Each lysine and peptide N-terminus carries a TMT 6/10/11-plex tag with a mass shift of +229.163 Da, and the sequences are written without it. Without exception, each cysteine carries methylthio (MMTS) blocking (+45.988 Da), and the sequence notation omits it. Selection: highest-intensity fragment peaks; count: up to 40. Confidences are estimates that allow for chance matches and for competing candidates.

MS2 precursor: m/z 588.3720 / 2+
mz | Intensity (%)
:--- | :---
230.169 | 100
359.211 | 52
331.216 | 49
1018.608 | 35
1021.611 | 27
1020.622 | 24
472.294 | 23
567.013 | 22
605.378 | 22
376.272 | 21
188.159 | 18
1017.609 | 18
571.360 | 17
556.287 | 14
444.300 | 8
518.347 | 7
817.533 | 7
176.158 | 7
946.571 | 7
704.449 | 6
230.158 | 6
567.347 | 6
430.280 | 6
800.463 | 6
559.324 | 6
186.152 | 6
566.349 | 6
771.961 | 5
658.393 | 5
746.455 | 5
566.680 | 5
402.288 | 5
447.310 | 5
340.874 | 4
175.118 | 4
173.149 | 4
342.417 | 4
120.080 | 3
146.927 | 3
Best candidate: ELVSAAK (very strong)
PTMs: only the fixed ones
Calculated monoisotopic mass: 1174.7327 Da
Precursor error: -2.8 ppm
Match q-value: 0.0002
Order taken from the database: none
Assignments:
m/z 230.17: cleaved tag
m/z 331.22: a1
m/z 359.21: b1
m/z 376.27: y1
m/z 430.28: y2-NH3
m/z 444.30: a2
m/z 447.31: y2
m/z 472.29: b2
m/z 518.35: y3
m/z 571.36: b3
m/z 605.38: y4
m/z 658.39: b4
m/z 704.45: y5
m/z 800.46: b6
m/z 817.53: y6

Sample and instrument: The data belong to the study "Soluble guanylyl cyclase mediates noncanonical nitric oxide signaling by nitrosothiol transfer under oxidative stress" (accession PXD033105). The study covers Mus musculus and Rattus norvegicus. The study asks how soluble guanylyl cyclase (GC1) alpha subunit transfers nitrosothiols to other proteins (transnitrosation) under oxidative stress, including to oxidized thioredoxin 1 and RhoA. Cysteine S-nitrosation targets were identified by TMT-labelled quantitative proteomics with biotin-switch enrichment of modified peptides. Peptides were generated by digestion with trypsin. The data come from Q Exactive HF.